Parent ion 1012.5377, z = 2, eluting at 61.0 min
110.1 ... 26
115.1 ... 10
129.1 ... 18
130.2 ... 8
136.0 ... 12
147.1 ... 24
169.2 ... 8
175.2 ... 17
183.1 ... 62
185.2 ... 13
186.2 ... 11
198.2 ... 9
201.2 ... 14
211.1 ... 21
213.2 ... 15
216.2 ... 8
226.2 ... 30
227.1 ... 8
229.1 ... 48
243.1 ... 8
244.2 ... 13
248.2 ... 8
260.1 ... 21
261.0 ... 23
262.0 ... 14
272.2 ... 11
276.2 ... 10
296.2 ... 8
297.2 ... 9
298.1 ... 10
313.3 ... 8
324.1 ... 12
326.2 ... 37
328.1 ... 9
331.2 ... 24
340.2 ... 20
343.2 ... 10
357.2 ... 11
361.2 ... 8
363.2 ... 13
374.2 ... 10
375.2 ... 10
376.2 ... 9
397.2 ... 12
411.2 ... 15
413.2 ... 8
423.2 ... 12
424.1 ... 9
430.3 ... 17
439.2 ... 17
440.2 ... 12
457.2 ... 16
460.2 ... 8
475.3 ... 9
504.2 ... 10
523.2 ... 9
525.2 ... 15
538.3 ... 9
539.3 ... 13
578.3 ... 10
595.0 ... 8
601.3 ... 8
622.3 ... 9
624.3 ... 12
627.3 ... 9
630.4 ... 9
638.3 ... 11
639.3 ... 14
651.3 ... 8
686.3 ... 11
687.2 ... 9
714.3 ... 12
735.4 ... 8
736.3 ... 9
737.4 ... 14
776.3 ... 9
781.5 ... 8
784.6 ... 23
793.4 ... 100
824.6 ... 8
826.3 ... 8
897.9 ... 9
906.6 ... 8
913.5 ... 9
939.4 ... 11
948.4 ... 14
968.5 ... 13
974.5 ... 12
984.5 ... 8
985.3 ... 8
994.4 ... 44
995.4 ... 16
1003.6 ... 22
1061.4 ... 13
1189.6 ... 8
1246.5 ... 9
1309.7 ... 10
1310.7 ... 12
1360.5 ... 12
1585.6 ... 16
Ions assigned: 129.1 y1-H2O, 147.1 y1, 201.2 a2, 211.1 b2-H2O, 229.1 b2, 243.1 y2-NH3, 260.1 y2, 298.1 a3, 313.3 y3-H2O, 326.2 b3, 331.2 y3, 411.2 a4, 430.3 y4, 439.2 b4, 630.4 y6, 793.4 y15++, 974.5 y9, 1003.6 p-H2O++, 1189.6 y11, 1246.5 y12
Proposed peptide: VEPIPQNGQSTENSLVALK, probability 0.99
PTMs: none
Explained intensity: 31%
Bonds covered: 11 of 18
Observed mass: 2023.061 Da
Order not shown by the fragments: V1-E2, P5-N7, Q9-S10, T11-N13, S14-L15

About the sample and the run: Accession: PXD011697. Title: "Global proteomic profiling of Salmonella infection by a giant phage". Material from Salmonella phage SPN3US was analysed. Recorded for this sample: material: cells; medium: M9CA medium with glucose. For digestion, trypsin was used. MS used: Orbitrap Fusion Lumos. Low-resolution MS/MS; allow 0.5 m/z on fragment masses.